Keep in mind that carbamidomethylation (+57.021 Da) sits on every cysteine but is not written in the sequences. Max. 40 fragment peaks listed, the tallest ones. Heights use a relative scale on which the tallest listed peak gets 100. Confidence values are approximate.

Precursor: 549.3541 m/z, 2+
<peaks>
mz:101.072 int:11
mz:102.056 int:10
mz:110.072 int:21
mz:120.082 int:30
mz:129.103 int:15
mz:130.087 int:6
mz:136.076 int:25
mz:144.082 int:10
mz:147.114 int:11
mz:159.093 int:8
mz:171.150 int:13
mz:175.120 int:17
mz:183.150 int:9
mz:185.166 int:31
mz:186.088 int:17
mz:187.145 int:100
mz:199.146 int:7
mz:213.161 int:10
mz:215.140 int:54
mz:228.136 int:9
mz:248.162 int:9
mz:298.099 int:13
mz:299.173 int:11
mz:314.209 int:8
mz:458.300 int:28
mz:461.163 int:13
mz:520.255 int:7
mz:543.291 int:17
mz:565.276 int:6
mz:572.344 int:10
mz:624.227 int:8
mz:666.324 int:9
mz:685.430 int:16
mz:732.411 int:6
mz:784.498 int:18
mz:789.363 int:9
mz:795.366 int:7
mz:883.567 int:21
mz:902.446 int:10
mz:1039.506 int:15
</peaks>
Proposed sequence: TLVVLNPLTK
Certainty: very strong, 99%
Next best: -
Mass error: +7.3 ppm
Matched intensity: 56%
Bonds covered: 7 of 9
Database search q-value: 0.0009
Source protein: Protein YIP (TIP1, Q5AK69)
Species: Candida albicans
Neutral mass: 1096.694 Da
Residues the ladder does not order: T1-L2, P7-L8
What each peak is:
147.114 → y1
248.162 → y2
458.300 → y4
572.344 → y5
685.430 → y6
784.498 → y7
883.567 → y8
215.140 → b2
314.209 → b3
129.103 → y1-H2O
130.087 → y1-NH3
187.145 → a2
171.150 → internal VV-CO
185.166 → internal LV-CO
199.146 → internal VV
213.161 → internal LV
228.136 → internal LN

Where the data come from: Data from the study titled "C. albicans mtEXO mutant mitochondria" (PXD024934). The biological source of the sample is Candida albicans. Recorded for this sample: material: isolated mitochondria; extract: FASP trypsin digest. Proteins were subjected to digestion with trypsin. Which instrument and fragmentation? LTQ Orbitrap Elite and HCD.